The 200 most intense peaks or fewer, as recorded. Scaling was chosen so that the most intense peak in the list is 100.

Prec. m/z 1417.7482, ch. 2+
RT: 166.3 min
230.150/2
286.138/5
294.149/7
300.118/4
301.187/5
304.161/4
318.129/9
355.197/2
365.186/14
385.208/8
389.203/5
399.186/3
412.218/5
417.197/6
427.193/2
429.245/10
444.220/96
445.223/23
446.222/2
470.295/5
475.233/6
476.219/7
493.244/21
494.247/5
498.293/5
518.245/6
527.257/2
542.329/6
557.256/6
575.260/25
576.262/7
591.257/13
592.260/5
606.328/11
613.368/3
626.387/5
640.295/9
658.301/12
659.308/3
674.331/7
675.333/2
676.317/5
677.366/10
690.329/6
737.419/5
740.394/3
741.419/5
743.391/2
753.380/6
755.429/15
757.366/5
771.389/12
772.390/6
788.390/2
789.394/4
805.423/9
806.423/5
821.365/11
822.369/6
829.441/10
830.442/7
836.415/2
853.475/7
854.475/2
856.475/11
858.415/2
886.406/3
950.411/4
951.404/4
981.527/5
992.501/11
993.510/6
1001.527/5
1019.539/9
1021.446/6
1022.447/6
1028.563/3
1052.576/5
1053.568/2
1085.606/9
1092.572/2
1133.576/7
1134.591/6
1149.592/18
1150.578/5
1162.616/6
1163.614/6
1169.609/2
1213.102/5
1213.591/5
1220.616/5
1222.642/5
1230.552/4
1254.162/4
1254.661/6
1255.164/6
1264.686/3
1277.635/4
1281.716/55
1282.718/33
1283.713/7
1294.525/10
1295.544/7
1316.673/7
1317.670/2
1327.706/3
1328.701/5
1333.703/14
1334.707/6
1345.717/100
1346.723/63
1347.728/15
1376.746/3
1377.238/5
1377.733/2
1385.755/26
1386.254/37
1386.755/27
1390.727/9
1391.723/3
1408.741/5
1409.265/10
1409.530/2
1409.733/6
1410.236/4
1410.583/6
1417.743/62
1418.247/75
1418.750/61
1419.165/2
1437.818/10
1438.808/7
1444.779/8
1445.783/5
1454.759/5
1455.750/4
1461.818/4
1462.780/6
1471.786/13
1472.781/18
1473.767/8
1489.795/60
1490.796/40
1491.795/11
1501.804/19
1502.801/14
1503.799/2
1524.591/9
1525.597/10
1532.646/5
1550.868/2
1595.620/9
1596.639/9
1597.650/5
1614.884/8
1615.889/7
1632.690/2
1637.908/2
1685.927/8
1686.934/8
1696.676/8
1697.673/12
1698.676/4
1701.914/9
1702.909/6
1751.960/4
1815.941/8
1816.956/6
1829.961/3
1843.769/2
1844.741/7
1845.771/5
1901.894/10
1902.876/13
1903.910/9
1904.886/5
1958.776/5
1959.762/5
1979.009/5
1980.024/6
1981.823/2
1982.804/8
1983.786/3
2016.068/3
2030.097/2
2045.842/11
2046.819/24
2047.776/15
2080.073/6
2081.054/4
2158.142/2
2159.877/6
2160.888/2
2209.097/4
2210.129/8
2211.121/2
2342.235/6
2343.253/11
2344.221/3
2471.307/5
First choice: VLN[+0.9840]GLKETYNSLGVPVGSTVQAIQAM[+15.9949]K
Confidence in the match: 90%
Modifications: deamidation on N3 and oxidation on M26
Intensity explained: 59%
Fragment assignments: y2-CH4SO = 230.150, internal LN[+0.9840]G = 286.138, y2 = 294.149, y3-CH4SO = 301.187, y3 = 365.186, b4 = 385.208, y4-CH4SO = 429.245, a5 = 470.295, y4-H2O = 475.233, y4-NH3 = 476.219, y4 = 493.244, y4 13C = 494.247, b5 = 498.293, y5-CH4SO = 542.329, y5 = 606.328, y6-CH4SO = 613.368, b6 = 626.387, y6 = 677.366, b7-H2O = 737.419, b7 = 755.429, y7-NH3 = 788.390, y7 = 805.423, y7 13C = 806.423, b8 = 856.475, b9-H2O = 1001.527, b9 = 1019.539, y10 = 1092.572, b10 = 1133.576, y11 = 1149.592, b23-H2O²⁺ = 1162.616, b11 = 1220.616, y24²⁺ = 1254.162, y24²⁺ 13C = 1254.661, y24²⁺ 13C2 = 1255.164, y13-CH4SO = 1281.716, y13-CH4SO 13C = 1282.718, y13-CH4SO 13C2 = 1283.713, b12-NH3 = 1316.673, b12-NH3 13C = 1317.670, y13-H2O = 1327.706, y13-NH3 = 1328.701, b12 = 1333.703, b12 13C = 1334.707, y13 = 1345.717, y13 13C = 1346.723, y13 13C2 = 1347.728, precursor-CH4SO²⁺ = 1385.755, precursor-CH4SO²⁺ 13C = 1386.254, precursor-CH4SO²⁺ 13C2 = 1386.755, b13 = 1390.727, b13 13C = 1391.723, precursor-H2O²⁺ = 1408.741, precursor²⁺ = 1417.743, precursor²⁺ 13C = 1418.247, precursor²⁺ 13C2 = 1418.750, y14 = 1444.779, y14 13C = 1445.783, b14-H2O = 1471.786, b14-NH3 = 1472.781, b14 = 1489.795, b14 13C = 1490.796, b14 13C2 = 1491.795, y15 = 1501.804, y15 13C = 1502.801, y15 13C2 = 1503.799, y16 = 1614.884, y16 13C = 1615.889, b16 = 1685.927, b16 13C = 1686.934, y17 = 1701.914, y17 13C = 1702.909, y18-CH4SO = 1751.960, y18 = 1815.941, y18 13C = 1816.956, b18 = 1829.961, y19 = 1979.009, y19 13C = 1980.024, y20-CH4SO = 2016.068, b20 = 2030.097, y20 = 2080.073, b21 = 2158.142, y21 = 2209.097, b23 = 2342.235, b23 13C = 2343.253

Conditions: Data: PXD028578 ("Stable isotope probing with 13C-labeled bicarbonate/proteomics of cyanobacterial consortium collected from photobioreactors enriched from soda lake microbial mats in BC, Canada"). The sample: organism: cyanobacterial consortium (Candidatus Phormidium alkaliphilum with heterotrophic bacteria); material: cell pellet; treatment: 13C-bicarbonate (2% 13C); setting: stirred photobioreactor, 16:8 h light:dark. Peptides were generated by digestion with trypsin. Note that the data were acquired on Q Exactive with HCD fragmentation.